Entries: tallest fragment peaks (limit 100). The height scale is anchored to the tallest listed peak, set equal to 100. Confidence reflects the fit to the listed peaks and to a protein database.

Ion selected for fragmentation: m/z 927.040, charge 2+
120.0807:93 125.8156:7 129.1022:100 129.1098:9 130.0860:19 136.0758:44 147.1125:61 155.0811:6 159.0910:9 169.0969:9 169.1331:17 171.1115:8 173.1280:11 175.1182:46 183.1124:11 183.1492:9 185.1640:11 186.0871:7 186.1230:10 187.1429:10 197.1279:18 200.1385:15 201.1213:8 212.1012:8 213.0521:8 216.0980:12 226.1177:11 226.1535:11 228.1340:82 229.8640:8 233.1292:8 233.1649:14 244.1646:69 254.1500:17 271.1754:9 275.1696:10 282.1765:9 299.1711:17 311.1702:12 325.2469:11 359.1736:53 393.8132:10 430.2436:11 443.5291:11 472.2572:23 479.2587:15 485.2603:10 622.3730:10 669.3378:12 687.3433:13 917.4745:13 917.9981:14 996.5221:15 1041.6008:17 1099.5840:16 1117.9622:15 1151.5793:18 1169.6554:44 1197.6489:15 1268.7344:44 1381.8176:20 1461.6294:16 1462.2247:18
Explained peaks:
| m/z | ion |
|---|---|
| 147.1125 | y1 +K |
| 244.1646 | y2 +P |
| 430.2436 | y3 +W |
| 687.3433 | y5 +QE |
| 1041.6008 | y8 +ILK |
| 1169.6554 | y9 +Q |
| 1268.7344 | y10 +V |
| 1381.8176 | y11 +L |
| 228.1340 | b2 +LN |
| 359.1736 | b3 +M |
| 472.2572 | b4 +I |
| 129.1022 | y1-H2O |
| 130.0860 | y1-NH3 |
| 226.1535 | y2-H2O |
| 669.3378 | y5-H2O |
| 200.1385 | a2 |
| 159.0910 | imm(W) |
Best match: LNMILVQILKQEWPK
Estimated probability: 0.99
Elemental formula: C87H145N21O21S; Monoisotopic mass: 1852.0645 Da; Explained intensity: 47%; Backbone bonds with an ion: 10 of 14; Organism: Homo sapiens; Neutral mass: 1852.065 Da; Stretches of unproven order: L1-N2, I8-K10, Q11-E12

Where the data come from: organism=Homo sapiens. Sample details: run type: fraction series; strain: HEK293; material: cells; dose: 1 mg peptide; fraction: 06. Digest: trypsin. Ion dissociation was performed by HCD.